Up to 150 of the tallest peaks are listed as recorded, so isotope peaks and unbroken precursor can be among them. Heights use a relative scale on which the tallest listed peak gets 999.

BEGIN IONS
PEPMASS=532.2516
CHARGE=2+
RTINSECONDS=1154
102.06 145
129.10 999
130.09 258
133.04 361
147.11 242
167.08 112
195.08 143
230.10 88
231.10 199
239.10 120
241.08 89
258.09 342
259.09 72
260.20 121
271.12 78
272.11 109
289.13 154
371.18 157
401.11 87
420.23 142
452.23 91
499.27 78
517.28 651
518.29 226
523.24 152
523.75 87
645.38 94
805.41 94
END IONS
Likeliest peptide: EEC[+57.0215]KPC[+57.0215]LK [99%]
Elemental formula: C43H74N12O15S2
Theoretical neutral mass: 1062.4838 Da
Mass error: +4.6 ppm
Bonds covered: 6 of 7
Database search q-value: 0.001
Species: Equus caballus
Neutral mass: 1062.489 Da
Order not fixed by the main ion series: none
Assigned peaks:
a1	102.06
y1-H2O	129.10
y1-NH3	130.09
immonium C(cam)	133.04
y1	147.11
internal PC[+57.0215]-CO	230.10
a2	231.10
b2-H2O	241.08
internal PC[+57.0215]	258.09
internal PC[+57.0215] isotope	259.09
y2	260.20
internal C[+57.0215]K	289.13
internal PC[+57.0215]L	371.18
b3-H2O	401.11
y3	420.23
y4-H2O	499.27
y4	517.28
y4 isotope	518.29
prec-H2O^2	523.24
prec-H2O^2 isotope	523.75
y5	645.38
y6	805.41

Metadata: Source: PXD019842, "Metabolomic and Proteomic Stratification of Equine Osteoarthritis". Sample origin: Equus caballus. Experimental condition: material: synovial fluid; extract: ProteoMiner depleted. Digestion of the proteins employed trypsin. The mass spectrometer was Q Exactive.